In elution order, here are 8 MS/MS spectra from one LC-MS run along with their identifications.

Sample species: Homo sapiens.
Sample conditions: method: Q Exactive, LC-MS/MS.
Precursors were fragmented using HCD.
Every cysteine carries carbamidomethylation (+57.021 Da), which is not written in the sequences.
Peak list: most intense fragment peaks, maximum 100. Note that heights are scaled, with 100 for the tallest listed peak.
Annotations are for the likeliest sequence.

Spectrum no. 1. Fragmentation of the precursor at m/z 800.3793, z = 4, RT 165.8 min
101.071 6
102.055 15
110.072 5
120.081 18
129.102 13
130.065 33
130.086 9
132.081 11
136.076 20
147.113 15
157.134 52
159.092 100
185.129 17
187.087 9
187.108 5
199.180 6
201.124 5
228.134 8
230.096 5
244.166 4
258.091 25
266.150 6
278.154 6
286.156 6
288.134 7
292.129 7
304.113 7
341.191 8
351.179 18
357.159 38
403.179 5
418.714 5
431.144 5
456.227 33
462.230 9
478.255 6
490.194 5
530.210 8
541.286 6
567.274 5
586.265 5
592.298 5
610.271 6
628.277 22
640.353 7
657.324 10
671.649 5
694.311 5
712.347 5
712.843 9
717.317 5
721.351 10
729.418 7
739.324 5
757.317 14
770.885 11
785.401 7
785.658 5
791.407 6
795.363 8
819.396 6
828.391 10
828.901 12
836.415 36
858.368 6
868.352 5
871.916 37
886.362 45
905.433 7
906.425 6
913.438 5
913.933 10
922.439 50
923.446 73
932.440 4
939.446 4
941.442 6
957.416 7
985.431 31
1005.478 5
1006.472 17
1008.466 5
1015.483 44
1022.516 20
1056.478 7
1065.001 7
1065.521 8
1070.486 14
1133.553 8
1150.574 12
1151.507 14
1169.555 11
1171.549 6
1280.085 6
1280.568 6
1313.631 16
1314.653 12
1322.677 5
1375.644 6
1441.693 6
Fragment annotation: y1 = 147.113, y3 = 341.191, y4 = 478.255, y5 = 592.298, y7 = 836.415, y7++ = 418.714, y8 = 923.446, y8++ = 462.230, y9 = 1022.516, y10 = 1150.574, y11 = 1313.631, y11++ = 657.324, y12 = 1441.693, y12++ = 721.351, y13++ = 770.885, y14++ = 828.391, y15++ = 871.916, y16++ = 922.439, y17++ = 1015.483, y18++ = 1065.001, y22++ = 1280.085, y26+++ = 1005.478, b2 = 185.129, b5 = 541.286, b6 = 640.353, b9 = 941.442, b10 = 1070.486, b11 = 1169.555, y1-H2O = 129.102, y1-NH3 = 130.086, y5-NH3++ = 288.134, y7-NH3 = 819.396, y8-H2O = 905.433, y8-NH3 = 906.425, y10-NH3 = 1133.553, y10-NH3++ = 567.274, y12-H2O++ = 712.347, y12-NH3++ = 712.843, y16-H2O++ = 913.438, y16-NH3++ = 913.933, y17-H2O++ = 1006.472, a2 = 157.134, int. VS = 187.108, int. VQ = 228.134, int. PC-CO = 230.096, int. PC = 258.091, int. VW = 286.156, int. QY = 292.129, int. TSD = 304.113, int. PCV = 357.159, int. GDEE = 431.144, int. PCVV = 456.227, int. WTSD = 490.194, int. PCVVGD = 628.277, imm. Q = 101.071, imm. E = 102.055, imm. H = 110.072, imm. F = 120.081, imm. Y = 136.076, imm. W = 159.092
Suggested sequence: AIPCVVGDEEVWTSDVQYQVSPFNHGHK
Certainty: confident, 99%
Could also be: none
Monoisotopic mass: 3197.4876 Da
Protein: Delta-1-pyrroline-5-carboxylate dehydrogenase, mitochondrial (ALDH4A1, P30038)
Residues: 63-90
Order not shown by the fragments: A1-I2, P3-V5, G7-E9, P22-F23, G26-H27

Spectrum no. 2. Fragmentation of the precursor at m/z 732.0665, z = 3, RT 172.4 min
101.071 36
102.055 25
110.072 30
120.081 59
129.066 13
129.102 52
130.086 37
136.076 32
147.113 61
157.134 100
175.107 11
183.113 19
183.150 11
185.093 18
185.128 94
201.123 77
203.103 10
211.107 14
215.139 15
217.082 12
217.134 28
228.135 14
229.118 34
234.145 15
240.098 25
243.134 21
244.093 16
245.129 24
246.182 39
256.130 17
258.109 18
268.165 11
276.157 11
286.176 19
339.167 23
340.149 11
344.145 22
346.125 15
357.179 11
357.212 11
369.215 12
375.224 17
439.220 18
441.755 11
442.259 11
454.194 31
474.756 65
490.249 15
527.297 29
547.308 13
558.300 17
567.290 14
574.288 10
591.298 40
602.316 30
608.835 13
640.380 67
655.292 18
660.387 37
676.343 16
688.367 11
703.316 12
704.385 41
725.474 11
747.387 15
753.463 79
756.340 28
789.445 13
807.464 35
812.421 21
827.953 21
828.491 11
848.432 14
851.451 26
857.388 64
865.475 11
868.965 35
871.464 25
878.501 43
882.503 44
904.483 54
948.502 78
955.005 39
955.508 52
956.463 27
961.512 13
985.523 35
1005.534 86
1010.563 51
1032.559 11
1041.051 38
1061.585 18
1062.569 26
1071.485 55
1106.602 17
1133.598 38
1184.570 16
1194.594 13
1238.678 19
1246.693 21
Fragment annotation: y1 = 147.113, y2 = 246.182, y3 = 375.224, y4 = 490.249, y5 = 591.298, y6 = 704.385, y7 = 851.451, y8 = 948.502, y8++ = 474.756, y9 = 1061.585, y13++ = 812.421, y14++ = 868.965, y15++ = 904.483, y16++ = 955.005, y17++ = 1005.534, y18++ = 1041.051, b2 = 185.128, b3 = 286.176, b10 = 1133.598, y1-H2O = 129.102, y1-NH3 = 130.086, y3-H2O = 357.212, b3-H2O = 268.165, b4-H2O = 369.215, b10-H2O++ = 558.300, a2 = 157.134, int. DEV = 344.145, int. TDE = 346.125, int. PFITD = 574.288, imm. Q = 101.071, imm. E = 102.055, imm. F = 120.081, imm. Y = 136.076, y16++ isotope = 955.508
Suggested sequence: LATTALQRYDLPFITDEVK
Certainty: confident, 99%
Could also be: none
Monoisotopic mass: 2193.1681 Da
Protein: Microsomal triglyceride transfer protein large subunit (MTTP, P55157)
Residues: 503-521
Order not shown by the fragments: Q7-D10

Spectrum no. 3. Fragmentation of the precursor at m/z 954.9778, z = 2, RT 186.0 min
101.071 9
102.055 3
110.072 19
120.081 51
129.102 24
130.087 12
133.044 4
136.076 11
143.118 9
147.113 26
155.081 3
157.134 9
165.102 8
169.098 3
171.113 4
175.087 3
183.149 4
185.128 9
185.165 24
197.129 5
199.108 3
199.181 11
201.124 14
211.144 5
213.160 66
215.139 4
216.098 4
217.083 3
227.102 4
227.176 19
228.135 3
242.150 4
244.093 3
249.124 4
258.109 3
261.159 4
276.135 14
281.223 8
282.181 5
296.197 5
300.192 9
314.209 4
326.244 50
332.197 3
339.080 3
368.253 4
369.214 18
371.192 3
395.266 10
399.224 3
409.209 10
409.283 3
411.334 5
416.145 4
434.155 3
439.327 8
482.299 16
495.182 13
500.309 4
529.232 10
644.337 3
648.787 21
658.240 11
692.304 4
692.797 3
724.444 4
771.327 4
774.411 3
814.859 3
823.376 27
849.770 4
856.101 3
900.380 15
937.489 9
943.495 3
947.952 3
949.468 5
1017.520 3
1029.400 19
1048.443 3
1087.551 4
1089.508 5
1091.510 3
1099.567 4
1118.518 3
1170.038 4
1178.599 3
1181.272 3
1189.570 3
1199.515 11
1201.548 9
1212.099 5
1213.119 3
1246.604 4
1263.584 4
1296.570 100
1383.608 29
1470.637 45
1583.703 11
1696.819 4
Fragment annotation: y2 = 339.080, y3 = 495.182, y4 = 658.240, y5 = 771.327, y6 = 900.380, y7 = 1029.400, y9 = 1199.515, y10 = 1296.570, y10++ = 648.787, y11 = 1383.608, y11++ = 692.304, y12 = 1470.637, y13 = 1583.703, y14 = 1696.819, b2 = 213.160, b3 = 326.244, b4 = 439.327, a2 = 185.165, a4 = 411.334, int. GL-CO = 143.118, int. PG = 155.081, int. GL = 171.113, int. LL-CO = 199.181, int. LS = 201.124, int. LL = 227.176, int. LLS-H2O = 296.197, int. LLS = 314.209, imm. E = 102.055, imm. C(cam) = 133.044, imm. Y = 136.076
Suggested sequence: VLLLSSPGLEELYRCC
Certainty: confident, 99%
Could also be: none
Monoisotopic mass: 1907.9485 Da
Protein: Cell cycle and apoptosis regulator protein 2 (CCAR2, Q8N163)
Residues: 310-325
Order not shown by the fragments: V1-L2, G8-L9

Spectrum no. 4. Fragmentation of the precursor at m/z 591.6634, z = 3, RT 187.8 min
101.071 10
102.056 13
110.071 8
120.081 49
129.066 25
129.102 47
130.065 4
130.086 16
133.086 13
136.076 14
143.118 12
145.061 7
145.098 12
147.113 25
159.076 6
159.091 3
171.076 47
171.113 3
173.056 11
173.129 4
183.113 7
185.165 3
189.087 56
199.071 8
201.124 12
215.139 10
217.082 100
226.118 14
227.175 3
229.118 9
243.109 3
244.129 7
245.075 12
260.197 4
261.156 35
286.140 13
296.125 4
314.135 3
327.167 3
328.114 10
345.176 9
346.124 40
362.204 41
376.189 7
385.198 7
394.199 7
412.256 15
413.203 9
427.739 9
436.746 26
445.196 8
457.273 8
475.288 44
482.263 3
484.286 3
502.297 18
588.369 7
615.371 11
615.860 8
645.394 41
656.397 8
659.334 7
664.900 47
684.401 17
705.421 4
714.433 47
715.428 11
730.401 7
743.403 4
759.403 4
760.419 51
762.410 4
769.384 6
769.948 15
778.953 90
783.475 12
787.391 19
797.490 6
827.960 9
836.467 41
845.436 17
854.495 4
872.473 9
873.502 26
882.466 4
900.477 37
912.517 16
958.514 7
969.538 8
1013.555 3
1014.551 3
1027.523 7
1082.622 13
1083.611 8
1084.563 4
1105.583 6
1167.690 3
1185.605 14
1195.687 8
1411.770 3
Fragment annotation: y1 = 147.113, y2 = 261.156, y3 = 362.204, y4 = 475.288, y5 = 588.369, y6 = 645.394, y7 = 760.419, y8 = 873.502, y11++ = 615.371, y12++ = 664.900, y13++ = 714.433, y14++ = 778.953, y15++ = 836.467, b2 = 217.082, b3 = 346.124, b4 = 445.196, b7 = 787.391, b7++ = 394.199, b8 = 900.477, b9 = 1013.555, b11 = 1185.605, b13 = 1411.770, y1-H2O = 129.102, y1-NH3 = 130.086, y2-NH3 = 244.129, y3-NH3 = 345.176, y4-H2O = 457.273, y13-H2O++ = 705.421, y14-H2O++ = 769.948, y15-NH3++ = 827.960, b2-H2O = 199.071, b3-H2O = 328.114, b7-H2O = 769.384, b7-H2O++ = 385.198, b8-H2O = 882.466, a2 = 189.087, a7 = 759.403, int. GI-CO = 143.118, int. DG-CO = 145.061, int. GI = 171.113, int. DG = 173.056, int. SL-CO = 173.129, int. SL-H2O = 183.113, int. SL = 201.124, int. LT = 215.139, int. LI = 227.175, int. EV = 229.118, int. DE = 245.075, int. IDG = 286.140, int. EVVR = 484.286, imm. E = 102.056, b9 isotope = 1014.551
Suggested sequence: TDEVVRSLIDGILTNK
Certainty: confident, 99%
Could also be: none
Monoisotopic mass: 1771.9680 Da
Protein: 17-beta-hydroxysteroid dehydrogenase 13 (HSD17B13, Q7Z5P4)
Residues: 239-254
Order not shown by the fragments: R6-S7

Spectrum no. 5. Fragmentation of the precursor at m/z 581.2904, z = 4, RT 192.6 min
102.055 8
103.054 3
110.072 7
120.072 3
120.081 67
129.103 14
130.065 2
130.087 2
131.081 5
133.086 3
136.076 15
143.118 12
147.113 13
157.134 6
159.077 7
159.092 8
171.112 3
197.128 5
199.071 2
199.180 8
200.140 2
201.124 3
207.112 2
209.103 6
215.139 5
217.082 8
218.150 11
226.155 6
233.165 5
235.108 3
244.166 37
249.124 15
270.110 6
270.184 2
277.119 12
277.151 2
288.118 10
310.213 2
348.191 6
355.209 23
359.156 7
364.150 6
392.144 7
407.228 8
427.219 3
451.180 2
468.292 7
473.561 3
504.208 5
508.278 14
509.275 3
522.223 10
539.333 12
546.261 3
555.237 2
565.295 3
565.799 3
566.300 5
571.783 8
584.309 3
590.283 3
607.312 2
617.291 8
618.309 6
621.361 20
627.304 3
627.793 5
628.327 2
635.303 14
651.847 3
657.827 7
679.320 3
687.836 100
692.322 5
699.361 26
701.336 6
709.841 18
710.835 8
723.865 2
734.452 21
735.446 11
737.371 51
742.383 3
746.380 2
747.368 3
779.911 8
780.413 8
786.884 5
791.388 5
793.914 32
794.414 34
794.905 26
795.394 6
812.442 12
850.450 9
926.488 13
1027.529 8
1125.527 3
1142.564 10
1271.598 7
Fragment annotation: y1 = 147.113, y2 = 218.150, y3 = 355.209, y4 = 468.292, y5 = 539.333, y6 = 699.361, y7 = 812.442, y8 = 926.488, y9 = 1027.529, y10 = 1142.564, y10++ = 571.783, y11 = 1271.598, y12++ = 709.841, y12+++ = 473.561, b2 = 159.077, b3 = 288.118, b4 = 359.156, b5 = 522.223, b6 = 635.303, b8 = 791.388, y1-H2O = 129.103, y1-NH3 = 130.087, y2-H2O = 200.140, y2-NH3 = 201.124, y10-NH3 = 1125.527, y11-H2O++ = 627.304, y11-NH3++ = 627.793, y12-NH3++ = 701.336, b3-H2O = 270.110, b5-H2O = 504.208, b6-H2O = 617.291, a2 = 131.081, a6 = 607.312, int. LVG = 270.184, int. AYL = 348.191, int. EAY = 364.150, int. FED = 392.144, int. SEAY = 451.180, imm. E = 102.055, imm. H = 110.072, imm. F = 120.081, imm. Y = 136.076
Suggested sequence: ASEAYLVGLFEDTNLCAIHAK
Certainty: confident, 99%
Could also be: none
Monoisotopic mass: 2321.1362 Da
Order not shown by the fragments: A1-S2, V7-G8

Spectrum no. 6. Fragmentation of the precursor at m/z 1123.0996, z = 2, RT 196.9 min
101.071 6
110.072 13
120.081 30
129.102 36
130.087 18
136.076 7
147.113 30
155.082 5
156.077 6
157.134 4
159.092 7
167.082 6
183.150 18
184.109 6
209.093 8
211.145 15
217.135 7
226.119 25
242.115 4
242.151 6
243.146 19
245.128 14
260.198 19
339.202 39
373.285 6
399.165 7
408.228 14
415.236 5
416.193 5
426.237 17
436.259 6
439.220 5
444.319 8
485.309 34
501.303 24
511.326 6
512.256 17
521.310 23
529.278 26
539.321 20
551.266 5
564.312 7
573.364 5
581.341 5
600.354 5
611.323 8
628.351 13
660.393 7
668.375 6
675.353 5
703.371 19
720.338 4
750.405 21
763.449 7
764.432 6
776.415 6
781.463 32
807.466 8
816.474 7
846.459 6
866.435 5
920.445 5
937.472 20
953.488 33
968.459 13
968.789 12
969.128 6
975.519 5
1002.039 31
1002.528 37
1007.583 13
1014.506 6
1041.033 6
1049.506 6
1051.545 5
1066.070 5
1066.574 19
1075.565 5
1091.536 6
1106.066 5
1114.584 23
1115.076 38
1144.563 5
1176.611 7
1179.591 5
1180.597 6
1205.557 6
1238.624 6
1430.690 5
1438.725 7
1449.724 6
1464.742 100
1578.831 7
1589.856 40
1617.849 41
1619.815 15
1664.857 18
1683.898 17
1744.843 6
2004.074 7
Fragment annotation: y1 = 147.113, y2 = 260.198, y3 = 373.285, y4 = 444.319, y5 = 573.364, y6 = 660.393, y7 = 807.466, y9 = 1007.583, y13 = 1464.742, y15 = 1664.857, y18++ = 1002.039, y19++ = 1066.070, b2 = 243.146, b5 = 581.341, b6 = 668.375, b7 = 781.463, b11 = 1238.624, b13 = 1438.725, y1-H2O = 129.102, y1-NH3 = 130.087, y12-H2O++ = 675.353, b2-NH3 = 226.119, b4-NH3 = 436.259, b5-NH3 = 564.312, b7-H2O = 763.449, b7-NH3 = 764.432, b9-NH3 = 975.519, b19-H2O++ = 1041.033, precursor-NH3++ = 1114.584, int. PIQ = 339.202, int. PIQS = 426.237, int. PIQSL = 539.321, imm. Q = 101.071, imm. F = 120.081, precursor-NH3++ isotope = 1115.076
Suggested sequence: NKPIQSLPNMDSIFSEALLK
Certainty: confident, 99%
Could also be: none
Monoisotopic mass: 2244.1824 Da
Protein: Peroxisomal bifunctional enzyme (EHHADH, Q08426)
Residues: 200-219
Order not shown by the fragments: P3-Q5, P8-D11, S12-I13

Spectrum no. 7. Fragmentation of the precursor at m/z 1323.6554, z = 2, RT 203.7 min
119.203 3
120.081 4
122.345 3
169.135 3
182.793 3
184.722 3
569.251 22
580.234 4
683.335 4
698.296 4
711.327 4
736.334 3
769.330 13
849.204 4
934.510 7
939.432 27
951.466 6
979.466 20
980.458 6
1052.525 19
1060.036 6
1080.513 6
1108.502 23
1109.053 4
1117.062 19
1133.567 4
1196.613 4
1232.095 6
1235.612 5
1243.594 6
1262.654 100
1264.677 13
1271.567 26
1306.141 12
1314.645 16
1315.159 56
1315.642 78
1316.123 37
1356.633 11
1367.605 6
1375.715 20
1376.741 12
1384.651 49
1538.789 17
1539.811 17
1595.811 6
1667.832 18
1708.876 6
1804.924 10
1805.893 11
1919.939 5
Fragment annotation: y4 = 569.251, y5 = 698.296, y6 = 769.330, y8 = 939.432, y9 = 1052.525, y11 = 1262.654, y12 = 1375.715, y13 = 1538.789, y14 = 1667.832, y15 = 1804.924, y18++ = 1060.036, y19++ = 1117.062, b9 = 979.466, b10 = 1108.502, b11 = 1271.567, b12 = 1384.651, y16-NH3++ = 951.466, b7-NH3 = 711.327, b12-NH3 = 1367.605, a10 = 1080.513, precursor-H2O++ = 1314.645, precursor-NH3++ = 1315.159, imm. F = 120.081
Suggested sequence: IANDNSLNHEYLPILGLAEFRSC
Certainty: confident, 99%
Could also be: none
Monoisotopic mass: 2645.2908 Da
Protein: Aspartate aminotransferase, cytoplasmic (GOT1, P17174)
Residues: 61-83
Order not shown by the fragments: I1-D4, S6-N8, P13-I14, G16-L17, F20-C23

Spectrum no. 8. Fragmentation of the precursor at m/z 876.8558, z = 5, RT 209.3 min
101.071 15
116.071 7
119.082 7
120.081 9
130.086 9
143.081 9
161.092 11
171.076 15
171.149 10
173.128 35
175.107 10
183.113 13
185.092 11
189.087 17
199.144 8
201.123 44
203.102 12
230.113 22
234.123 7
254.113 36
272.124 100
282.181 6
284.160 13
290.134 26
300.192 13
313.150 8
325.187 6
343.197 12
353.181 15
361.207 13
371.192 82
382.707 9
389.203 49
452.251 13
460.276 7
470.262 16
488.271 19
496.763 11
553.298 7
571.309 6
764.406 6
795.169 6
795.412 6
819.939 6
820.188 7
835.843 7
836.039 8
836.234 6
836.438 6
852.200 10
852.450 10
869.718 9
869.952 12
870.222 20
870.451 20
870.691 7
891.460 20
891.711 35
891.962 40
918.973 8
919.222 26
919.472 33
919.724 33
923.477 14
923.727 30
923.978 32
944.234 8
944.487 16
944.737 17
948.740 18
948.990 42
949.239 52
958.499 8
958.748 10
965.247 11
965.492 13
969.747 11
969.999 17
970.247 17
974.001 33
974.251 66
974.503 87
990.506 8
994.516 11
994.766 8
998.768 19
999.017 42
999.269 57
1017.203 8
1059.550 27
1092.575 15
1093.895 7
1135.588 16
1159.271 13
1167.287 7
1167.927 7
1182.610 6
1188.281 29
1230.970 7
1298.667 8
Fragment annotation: y6 = 764.406, y6++ = 382.707, y8++ = 496.763, y28+++ = 1059.550, y29+++ = 1092.575, y30+++ = 1135.588, y31+++ = 1159.271, y32+++ = 1188.281, y33+++ = 1230.970, b2 = 189.087, b3 = 290.134, b4 = 389.203, b5 = 488.271, b27+++ = 944.487, y1-NH3 = 130.086, y8-H2O = 974.503, b2-H2O = 171.076, b3-H2O = 272.124, b4-H2O = 371.192, b5-H2O = 470.262, b6-H2O = 571.309, a2 = 161.092, a4 = 361.207, a5 = 460.276, int. TVV-H2O = 282.181, int. TVV = 300.192, imm. Q = 101.071
Suggested sequence: STTVVTTQSAEVGAAETTLTELRRTVQSLEIDLDSM[+15.9949]RNLK
Certainty: probable, 90%
Could also be: none
Monoisotopic mass: 4379.2490 Da
Protein: Keratin, type I cytoskeletal 18 (KRT18, P05783)
Residues: 278-317
Order not shown by the fragments: S1-T2, G13-Q27, S28-D32, L33-D34, S35-K40